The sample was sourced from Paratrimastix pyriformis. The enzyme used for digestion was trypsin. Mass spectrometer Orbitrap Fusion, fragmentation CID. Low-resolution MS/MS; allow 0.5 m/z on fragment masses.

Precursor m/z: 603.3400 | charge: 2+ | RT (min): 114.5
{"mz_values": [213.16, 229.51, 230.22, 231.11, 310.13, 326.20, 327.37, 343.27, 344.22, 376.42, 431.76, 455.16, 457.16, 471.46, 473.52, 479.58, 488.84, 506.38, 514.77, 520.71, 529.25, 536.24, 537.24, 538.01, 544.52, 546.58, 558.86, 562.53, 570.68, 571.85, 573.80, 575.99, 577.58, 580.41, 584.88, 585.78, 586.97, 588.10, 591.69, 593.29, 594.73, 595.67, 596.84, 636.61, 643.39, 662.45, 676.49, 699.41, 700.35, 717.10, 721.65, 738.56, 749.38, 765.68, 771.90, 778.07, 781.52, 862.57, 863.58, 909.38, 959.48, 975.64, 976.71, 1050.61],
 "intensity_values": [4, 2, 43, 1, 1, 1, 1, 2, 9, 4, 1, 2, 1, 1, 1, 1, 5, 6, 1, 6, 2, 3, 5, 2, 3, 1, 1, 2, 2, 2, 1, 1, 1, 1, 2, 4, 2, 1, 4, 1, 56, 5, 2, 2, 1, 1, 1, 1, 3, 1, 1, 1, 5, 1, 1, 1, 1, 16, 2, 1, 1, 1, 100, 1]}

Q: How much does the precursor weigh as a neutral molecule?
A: 1204.665 Da, which is the difference m/z − 1.00728 multiplied by 2.

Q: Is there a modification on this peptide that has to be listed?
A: Yes, the peptide bears a TMT 6/10/11-plex tag on the N-terminus.

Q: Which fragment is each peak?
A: 213.16 is y2-NH3+; 230.22 is y2+; 343.27 is b1+; 344.22 is y3+; 506.38 is b2+; 544.52 is y5+; 594.73 is parent-H2O++; 700.35 is y7+; 749.38 is b5+; 862.57 is b6+; 863.58 is b6+ isotope; 976.71 is b7+

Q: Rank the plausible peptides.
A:
1. (tmt)-LYVGSLNPN, 0.99

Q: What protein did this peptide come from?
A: RNA-binding protein 39 (PAPYR_8472, A0ABQ8UD27), residues 645 to 653.

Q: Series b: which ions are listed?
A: b1, b2, b5, b6 and b7.

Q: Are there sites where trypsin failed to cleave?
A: It has none.

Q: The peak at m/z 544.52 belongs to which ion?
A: At m/z 544.52 the ion is y5+, which denotes the last 5 residues (SLNPN), charge 1+.